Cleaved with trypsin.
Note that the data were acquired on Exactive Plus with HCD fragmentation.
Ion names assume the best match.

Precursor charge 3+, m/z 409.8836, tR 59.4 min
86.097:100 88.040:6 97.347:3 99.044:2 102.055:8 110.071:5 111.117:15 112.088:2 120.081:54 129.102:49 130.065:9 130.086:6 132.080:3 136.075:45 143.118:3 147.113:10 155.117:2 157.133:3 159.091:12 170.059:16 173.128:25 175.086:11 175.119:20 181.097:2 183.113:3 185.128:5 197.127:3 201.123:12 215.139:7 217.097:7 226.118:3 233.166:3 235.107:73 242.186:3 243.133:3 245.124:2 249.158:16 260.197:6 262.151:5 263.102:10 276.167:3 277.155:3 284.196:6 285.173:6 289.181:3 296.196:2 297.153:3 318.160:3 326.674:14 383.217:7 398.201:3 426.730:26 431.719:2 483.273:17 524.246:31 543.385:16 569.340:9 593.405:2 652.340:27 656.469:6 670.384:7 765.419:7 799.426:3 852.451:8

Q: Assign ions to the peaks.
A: 86.10 imm L/I, 88.04 a(1), 112.09 imm R-NH3, 120.08 imm F, 173.13 internal LS-CO, 175.12 y(1), 183.11 internal LS-H2O, 201.12 internal LS, 235.11 a(2), 242.19 internal LK, 245.12 y(2)-NH3, 262.15 y(2), 263.10 b(2), 318.16 y(5)-NH3²⁺, 326.67 y(5)²⁺, 383.22 y(6)²⁺, 426.73 y(7)²⁺, 483.27 y(8)²⁺, 524.25 y(4), 652.34 y(5), 765.42 y(6), 852.45 y(7)

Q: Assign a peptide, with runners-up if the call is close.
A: DFLSLKDFSR
Probability correct: 99%